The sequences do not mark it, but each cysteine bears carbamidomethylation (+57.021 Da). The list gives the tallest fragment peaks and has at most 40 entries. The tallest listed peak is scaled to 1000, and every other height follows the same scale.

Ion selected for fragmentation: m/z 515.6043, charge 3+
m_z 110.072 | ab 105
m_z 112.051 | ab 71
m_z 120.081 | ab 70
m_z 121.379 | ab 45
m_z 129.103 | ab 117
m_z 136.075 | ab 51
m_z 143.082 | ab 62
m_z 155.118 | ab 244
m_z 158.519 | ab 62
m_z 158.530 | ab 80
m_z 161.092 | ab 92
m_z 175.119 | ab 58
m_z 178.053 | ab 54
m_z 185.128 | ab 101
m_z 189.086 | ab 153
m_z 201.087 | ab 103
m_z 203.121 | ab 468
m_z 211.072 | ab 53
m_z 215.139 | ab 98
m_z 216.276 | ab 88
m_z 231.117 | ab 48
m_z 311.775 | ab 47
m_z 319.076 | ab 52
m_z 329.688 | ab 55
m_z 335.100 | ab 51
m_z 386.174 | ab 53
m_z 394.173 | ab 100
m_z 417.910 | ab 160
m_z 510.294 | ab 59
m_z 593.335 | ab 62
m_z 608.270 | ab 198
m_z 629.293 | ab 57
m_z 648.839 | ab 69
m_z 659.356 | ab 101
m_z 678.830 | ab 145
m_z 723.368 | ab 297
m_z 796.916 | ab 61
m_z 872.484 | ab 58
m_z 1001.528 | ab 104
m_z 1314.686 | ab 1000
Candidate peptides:
1. VMEAIETLPEREK 90%
Chemical formula: C66H113N17O23S
Calculated monoisotopic mass: 1543.7916 Da
Share of listed intensity explained: 51%
Bond coverage: 5 of 12
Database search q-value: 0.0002
Precursor neutral mass: 1543.791 Da
Labelled peaks: y1-H2O at 129.10, internal-AI at 185.13, internal-EA at 201.09, a2 at 203.12, internal-TL at 215.14, b2 at 231.12, y10^2 at 593.34, y11-H2O^2 at 648.84, y12^2 at 723.37, y7 at 872.48, y8 at 1001.53, y11 at 1314.69

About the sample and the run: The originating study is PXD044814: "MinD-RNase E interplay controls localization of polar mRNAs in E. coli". Sample organism: Escherichia coli. Sample details: strain: chi1488 (minicell-producing); material: minicells (cell poles); extract: anti-GFP pull-down of MS2-GFP-bound RNA, on-bead tryptic digest. Proteins were cut into peptides with trypsin. Acquisition instrument: Q Exactive Plus. Where isotope peaks gave a fragment's charge, it was converted to its singly charged m/z.